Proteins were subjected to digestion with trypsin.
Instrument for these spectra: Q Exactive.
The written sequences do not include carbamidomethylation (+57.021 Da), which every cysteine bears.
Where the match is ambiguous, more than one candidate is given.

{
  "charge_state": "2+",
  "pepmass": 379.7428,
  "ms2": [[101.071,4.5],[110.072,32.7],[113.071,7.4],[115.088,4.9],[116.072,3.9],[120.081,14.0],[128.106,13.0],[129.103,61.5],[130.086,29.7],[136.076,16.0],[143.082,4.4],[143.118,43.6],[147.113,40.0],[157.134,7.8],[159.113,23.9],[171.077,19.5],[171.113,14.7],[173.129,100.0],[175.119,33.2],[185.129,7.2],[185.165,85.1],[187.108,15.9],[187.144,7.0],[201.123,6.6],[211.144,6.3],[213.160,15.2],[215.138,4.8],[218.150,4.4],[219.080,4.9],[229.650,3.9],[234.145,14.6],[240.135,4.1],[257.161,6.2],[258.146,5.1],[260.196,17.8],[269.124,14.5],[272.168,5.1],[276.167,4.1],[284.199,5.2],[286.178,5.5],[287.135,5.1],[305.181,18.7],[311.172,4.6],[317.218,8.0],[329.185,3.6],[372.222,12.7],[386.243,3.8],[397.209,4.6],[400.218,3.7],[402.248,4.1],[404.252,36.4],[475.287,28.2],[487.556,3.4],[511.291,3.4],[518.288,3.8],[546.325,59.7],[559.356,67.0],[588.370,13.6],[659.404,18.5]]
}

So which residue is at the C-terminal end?
K, lysine.

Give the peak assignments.
147.113: y1
260.196: y2
317.218: y3
404.252: y4
475.287: y5
546.325: y6
659.404: y7
213.160: b2
284.199: b3
129.103: y1-H2O
130.086: y1-NH3
386.243: y4-H2O
185.165: a2
240.135: SGL-H2O internal
258.146: SGL internal
287.135: AASG internal
329.185: ASGL internal

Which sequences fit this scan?
VLAASGLK
Confidence: 99%